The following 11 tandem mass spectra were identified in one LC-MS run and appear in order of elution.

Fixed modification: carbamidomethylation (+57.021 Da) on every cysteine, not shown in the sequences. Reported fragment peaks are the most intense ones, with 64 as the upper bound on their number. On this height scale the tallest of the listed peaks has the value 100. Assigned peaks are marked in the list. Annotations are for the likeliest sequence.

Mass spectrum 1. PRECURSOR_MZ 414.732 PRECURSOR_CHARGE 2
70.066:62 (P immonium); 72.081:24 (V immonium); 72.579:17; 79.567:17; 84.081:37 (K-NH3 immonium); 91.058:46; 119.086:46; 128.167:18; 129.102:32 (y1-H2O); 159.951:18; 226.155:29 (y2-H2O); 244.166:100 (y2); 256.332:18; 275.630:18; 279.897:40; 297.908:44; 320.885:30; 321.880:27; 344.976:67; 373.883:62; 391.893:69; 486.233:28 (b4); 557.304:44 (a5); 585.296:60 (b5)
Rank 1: REEAVPK
P(correct): 0.90
Runners-up: n/a
Share of listed intensity explained: 44%
Precursor neutral mass: 827.449 Da

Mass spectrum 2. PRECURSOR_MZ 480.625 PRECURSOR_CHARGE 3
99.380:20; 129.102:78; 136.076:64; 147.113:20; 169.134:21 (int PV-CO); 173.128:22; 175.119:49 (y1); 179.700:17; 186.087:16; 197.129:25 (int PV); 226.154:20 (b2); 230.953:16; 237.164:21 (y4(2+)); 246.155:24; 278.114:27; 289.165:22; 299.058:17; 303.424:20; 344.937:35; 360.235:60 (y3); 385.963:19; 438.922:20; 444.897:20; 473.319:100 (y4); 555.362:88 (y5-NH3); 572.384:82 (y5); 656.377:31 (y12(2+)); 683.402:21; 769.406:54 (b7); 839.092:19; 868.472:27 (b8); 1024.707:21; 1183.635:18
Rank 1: KPVVTDEVVIGKR
P(correct): 0.99
Runners-up: n/a
Share of listed intensity explained: 52%
Precursor neutral mass: 1438.853 Da

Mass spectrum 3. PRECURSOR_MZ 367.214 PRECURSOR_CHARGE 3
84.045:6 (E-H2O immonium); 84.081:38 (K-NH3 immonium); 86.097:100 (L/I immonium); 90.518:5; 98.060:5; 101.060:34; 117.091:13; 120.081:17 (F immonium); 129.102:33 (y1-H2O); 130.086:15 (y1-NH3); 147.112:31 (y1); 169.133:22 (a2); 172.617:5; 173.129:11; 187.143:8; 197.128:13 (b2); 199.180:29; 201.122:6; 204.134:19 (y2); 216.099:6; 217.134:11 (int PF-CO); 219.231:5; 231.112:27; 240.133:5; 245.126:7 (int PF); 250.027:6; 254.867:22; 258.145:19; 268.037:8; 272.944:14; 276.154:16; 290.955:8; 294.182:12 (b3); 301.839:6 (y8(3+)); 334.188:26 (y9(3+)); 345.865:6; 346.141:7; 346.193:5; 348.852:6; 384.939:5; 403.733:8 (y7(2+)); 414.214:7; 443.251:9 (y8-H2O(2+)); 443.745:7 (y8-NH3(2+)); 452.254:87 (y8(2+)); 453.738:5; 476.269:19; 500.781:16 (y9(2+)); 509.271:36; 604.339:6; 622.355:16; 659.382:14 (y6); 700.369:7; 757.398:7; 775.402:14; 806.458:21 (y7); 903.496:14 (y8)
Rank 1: VPPFLRGEGK
P(correct): 0.99
Runners-up: n/a
Share of listed intensity explained: 57%
Precursor neutral mass: 1098.620 Da

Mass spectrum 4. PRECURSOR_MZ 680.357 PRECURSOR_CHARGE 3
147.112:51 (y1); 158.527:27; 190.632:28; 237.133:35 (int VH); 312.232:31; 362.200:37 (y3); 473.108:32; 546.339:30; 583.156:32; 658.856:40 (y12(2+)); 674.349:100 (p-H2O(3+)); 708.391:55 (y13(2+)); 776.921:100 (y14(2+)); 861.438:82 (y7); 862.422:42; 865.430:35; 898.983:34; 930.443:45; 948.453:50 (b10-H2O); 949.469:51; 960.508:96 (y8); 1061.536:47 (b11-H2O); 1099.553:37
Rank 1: ENGSVHVAATIVVERDSQK
P(correct): 0.90
Runners-up: n/a
Share of listed intensity explained: 62%
Precursor neutral mass: 2038.049 Da

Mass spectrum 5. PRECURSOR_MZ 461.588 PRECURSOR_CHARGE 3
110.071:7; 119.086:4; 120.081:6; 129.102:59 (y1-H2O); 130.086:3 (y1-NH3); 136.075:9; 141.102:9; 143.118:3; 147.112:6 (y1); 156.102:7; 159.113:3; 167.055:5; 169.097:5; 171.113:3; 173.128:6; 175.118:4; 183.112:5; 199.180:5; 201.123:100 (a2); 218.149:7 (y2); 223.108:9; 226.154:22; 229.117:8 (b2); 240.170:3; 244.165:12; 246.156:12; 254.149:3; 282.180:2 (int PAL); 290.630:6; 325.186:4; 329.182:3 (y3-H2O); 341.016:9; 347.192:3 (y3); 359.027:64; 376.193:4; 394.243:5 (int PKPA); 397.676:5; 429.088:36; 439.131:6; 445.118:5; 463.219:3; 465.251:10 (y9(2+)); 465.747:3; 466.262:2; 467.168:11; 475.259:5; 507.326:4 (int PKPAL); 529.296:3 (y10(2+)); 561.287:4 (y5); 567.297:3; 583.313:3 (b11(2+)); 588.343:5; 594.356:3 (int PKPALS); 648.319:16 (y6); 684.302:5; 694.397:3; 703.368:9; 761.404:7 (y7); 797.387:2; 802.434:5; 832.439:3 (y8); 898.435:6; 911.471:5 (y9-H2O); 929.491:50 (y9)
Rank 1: DIPKPALSVDEAK
P(correct): 0.99
Runners-up: n/a
Share of listed intensity explained: 47%
Precursor neutral mass: 1381.742 Da

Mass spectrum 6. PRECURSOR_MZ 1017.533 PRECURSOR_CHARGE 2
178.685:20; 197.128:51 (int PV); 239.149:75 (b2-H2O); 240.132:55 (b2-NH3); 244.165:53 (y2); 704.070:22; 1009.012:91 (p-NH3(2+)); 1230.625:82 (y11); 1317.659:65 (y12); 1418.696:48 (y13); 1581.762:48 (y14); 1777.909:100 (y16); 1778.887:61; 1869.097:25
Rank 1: QKPVYTSPAYIEGNIEPK
P(correct): 0.90
Runners-up: n/a
Share of listed intensity explained: 84%
Precursor neutral mass: 2033.051 Da

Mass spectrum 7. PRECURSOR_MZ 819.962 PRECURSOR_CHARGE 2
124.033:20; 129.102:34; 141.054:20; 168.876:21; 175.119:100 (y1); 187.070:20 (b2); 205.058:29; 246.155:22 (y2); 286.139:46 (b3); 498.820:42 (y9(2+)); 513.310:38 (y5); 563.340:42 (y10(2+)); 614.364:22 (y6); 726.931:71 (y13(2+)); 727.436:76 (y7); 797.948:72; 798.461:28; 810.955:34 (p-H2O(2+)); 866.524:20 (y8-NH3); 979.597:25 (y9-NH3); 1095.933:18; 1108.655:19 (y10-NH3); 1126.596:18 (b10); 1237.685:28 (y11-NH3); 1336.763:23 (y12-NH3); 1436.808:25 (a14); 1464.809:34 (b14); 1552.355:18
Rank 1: GEVVEELRLTPVAAR
P(correct): 0.99
Runners-up: n/a
Share of listed intensity explained: 73%
Precursor neutral mass: 1637.909 Da

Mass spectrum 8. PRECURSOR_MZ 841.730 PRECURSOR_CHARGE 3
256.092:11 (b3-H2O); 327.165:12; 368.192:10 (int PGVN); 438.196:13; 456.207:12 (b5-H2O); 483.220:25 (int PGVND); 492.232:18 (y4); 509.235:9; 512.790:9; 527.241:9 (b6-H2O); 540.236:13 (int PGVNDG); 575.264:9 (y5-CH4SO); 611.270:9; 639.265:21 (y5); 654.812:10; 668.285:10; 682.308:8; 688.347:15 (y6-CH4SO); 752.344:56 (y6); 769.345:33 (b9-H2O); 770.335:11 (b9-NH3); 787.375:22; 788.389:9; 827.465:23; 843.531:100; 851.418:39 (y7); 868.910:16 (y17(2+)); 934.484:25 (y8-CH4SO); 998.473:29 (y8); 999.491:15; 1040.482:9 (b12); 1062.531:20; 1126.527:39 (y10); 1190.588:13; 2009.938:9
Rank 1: EGSVTAGNAPGVNDGAGAFVLM[Oxidation]SEEK
P(correct): 0.90
Runners-up: n/a
Share of listed intensity explained: 58%
Precursor neutral mass: 2522.168 Da

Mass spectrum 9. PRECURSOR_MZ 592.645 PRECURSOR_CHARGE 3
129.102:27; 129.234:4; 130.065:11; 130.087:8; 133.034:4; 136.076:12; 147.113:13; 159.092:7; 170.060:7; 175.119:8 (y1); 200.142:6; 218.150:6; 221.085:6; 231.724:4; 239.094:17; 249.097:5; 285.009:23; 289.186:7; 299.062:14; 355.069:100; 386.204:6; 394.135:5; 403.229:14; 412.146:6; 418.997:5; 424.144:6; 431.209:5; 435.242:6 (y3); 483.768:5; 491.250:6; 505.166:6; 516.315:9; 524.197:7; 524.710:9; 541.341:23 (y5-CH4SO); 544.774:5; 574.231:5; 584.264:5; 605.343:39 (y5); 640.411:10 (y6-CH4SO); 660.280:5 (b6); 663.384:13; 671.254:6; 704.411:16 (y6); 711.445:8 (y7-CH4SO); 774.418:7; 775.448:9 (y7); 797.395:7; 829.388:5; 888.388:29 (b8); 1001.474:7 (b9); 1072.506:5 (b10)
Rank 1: ATKEDDIDLAVGIM[Oxidation]LR
P(correct): 0.90
Runners-up: n/a
Share of listed intensity explained: 28%
Precursor neutral mass: 1774.913 Da

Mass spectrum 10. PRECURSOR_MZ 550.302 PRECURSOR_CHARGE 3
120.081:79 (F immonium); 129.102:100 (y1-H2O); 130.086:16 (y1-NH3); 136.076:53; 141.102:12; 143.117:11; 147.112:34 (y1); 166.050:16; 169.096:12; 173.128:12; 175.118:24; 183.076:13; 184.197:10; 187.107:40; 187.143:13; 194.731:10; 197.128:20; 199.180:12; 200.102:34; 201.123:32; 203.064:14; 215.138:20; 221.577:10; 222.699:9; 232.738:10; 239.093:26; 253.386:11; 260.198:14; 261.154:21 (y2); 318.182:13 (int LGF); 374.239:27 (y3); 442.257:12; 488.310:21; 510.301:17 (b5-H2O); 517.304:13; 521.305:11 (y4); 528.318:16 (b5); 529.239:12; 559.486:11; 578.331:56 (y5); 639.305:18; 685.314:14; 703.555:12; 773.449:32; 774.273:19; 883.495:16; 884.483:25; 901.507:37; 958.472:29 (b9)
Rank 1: KLAQSLSDDLGFLNK
P(correct): 0.99
Runners-up: n/a
Share of listed intensity explained: 38%
Precursor neutral mass: 1647.884 Da

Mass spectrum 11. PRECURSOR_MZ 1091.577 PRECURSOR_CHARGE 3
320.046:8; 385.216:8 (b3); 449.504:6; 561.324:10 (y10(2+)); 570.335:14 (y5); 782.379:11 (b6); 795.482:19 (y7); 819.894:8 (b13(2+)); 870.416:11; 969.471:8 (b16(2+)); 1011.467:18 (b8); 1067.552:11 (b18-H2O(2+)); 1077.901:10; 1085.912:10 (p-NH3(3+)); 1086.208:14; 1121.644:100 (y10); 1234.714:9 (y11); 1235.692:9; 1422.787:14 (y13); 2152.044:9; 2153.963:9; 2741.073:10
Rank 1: RVEYAYNDKQLEEVLSTLPQTPKPGLQR
P(correct): 0.90
Runners-up: n/a
Share of listed intensity explained: 74%
Precursor neutral mass: 3271.709 Da

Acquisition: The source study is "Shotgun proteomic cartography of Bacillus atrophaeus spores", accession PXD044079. Biological source: Bacillus atrophaeus ATCC 9372. Conditions of this sample: strain: ATCC 9372; material: spores; extract: SDS-PAGE single band, trypsin digest. Proteolysis: trypsin. These spectra were measured on Q Exactive HF.